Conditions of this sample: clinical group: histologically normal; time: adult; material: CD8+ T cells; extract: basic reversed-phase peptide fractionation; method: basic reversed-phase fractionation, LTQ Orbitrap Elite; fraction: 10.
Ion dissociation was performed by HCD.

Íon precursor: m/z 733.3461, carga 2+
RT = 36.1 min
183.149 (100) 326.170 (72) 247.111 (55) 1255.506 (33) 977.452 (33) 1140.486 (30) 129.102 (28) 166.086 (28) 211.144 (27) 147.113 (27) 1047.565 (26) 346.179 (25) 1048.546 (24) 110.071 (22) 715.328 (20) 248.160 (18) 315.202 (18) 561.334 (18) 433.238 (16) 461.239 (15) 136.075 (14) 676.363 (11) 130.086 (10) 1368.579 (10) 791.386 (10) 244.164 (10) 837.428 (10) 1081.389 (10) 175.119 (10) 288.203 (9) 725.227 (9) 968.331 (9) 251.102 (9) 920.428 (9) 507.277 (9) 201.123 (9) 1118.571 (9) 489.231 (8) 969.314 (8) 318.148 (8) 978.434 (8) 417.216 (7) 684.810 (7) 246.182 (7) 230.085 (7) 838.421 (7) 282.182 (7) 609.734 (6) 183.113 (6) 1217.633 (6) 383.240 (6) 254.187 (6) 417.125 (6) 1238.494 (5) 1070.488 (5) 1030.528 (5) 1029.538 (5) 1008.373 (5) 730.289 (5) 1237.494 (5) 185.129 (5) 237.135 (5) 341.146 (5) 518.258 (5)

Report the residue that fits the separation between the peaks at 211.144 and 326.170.
Difference 115.026, in line with aspartate (D) (residue mass 115.027).

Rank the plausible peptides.
PLDYGEDDKNATK
Posterior probability: 0.99

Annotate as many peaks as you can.
ion	m/z
y1-H2O	129.10
y1-NH3	130.09
imm. Y	136.08
y1	147.11
a2	183.15
b2	211.14
y2	248.16
b3	326.17
internal-GEDD	417.13
y4	433.24
a4	461.24
b4	489.23
y5	561.33
y6	676.36
y12 2+	684.81
y7	791.39
y8	920.43
y9	977.45

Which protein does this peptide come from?
RNA-binding protein 25 (RBM25, P49756), residues 714 to 726.

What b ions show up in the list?
b2, b3 and b4.

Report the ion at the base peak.
Peak m/z 183.149 -> a2: the first 2 residues (PL), charge 1+, minus CO.

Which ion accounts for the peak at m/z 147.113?
The identity of the m/z 147.113 peak is y1: the last residue (K), charge 1+.